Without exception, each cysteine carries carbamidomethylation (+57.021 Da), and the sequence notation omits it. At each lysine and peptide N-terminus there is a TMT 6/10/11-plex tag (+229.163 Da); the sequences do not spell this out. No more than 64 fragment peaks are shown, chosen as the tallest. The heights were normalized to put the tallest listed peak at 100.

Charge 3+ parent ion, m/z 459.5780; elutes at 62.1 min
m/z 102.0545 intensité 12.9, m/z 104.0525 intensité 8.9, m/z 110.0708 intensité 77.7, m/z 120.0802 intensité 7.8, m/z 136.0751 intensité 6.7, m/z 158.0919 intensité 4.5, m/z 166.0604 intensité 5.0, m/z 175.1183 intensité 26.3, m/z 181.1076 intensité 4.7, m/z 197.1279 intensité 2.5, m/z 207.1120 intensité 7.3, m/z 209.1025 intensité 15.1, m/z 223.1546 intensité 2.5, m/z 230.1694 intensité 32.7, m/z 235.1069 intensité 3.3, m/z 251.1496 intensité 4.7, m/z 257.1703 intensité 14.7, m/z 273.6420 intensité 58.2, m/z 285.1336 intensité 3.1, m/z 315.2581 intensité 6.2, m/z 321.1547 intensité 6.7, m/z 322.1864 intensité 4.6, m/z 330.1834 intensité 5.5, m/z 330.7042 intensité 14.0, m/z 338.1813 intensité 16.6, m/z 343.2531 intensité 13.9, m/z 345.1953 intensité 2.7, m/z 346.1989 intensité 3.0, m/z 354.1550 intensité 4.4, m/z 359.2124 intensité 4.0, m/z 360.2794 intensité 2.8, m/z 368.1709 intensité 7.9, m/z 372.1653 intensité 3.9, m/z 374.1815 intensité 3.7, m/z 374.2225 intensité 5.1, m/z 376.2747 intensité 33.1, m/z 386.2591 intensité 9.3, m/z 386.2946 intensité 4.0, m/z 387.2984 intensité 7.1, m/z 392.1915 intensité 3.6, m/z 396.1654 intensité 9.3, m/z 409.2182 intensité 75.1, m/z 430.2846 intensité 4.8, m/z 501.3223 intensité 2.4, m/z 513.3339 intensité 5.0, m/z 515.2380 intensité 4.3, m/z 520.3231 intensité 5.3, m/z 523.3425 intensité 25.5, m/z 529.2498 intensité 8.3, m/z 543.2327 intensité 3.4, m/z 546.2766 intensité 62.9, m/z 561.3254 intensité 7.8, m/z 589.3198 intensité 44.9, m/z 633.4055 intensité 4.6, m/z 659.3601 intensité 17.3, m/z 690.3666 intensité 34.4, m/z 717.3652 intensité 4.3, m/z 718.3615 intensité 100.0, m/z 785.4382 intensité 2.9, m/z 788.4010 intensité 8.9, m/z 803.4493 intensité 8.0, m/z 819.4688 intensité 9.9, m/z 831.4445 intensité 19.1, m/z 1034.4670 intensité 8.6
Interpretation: LDMEIHAYR
ID confidence: almost certain
Mods: only the fixed ones | Chemical formula: C58[13C]4H98N15[15N]O17S | Theoretical neutral mass: 1375.7121 Da | Intensity explained: 77% | Bond coverage: 7 of 8 | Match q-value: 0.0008 | Taxon: Felis catus | Measured neutral mass: 1375.712 Da | Peptide ends: one end was not made by the enzyme | Stretches of unproven order: D2-M3
Ions assigned:
175.12  y1
338.18  y2
409.22  y3
546.28  y4
273.64  y4^2+
659.36  y5
330.18  y5^2+
788.40  y6
1034.47  y8
343.25  b1
589.32  b3
718.36  b4
831.44  b5
158.09  y1-NH3
321.15  y2-NH3
392.19  y3-NH3
529.25  y4-NH3
315.26  a1
430.28  a2
561.33  a3
690.37  a4
803.45  a5
181.11  internal-HA-CO
207.11  internal-AY-CO
209.10  internal-HA
223.15  internal-IH-CO
235.11  internal-AY
251.15  internal-IH
322.19  internal-IHA
372.17  internal-HAY
102.05  imm(E)
104.05  imm(M)
110.07  imm(H)
136.08  imm(Y)
230.17  whole tag

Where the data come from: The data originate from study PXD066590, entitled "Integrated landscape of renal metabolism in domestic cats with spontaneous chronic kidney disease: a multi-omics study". The sample is from Felis catus. Sample conditions: material: kidney cortex. Digestion of the proteins employed trypsin. Measured on Orbitrap Fusion Lumos.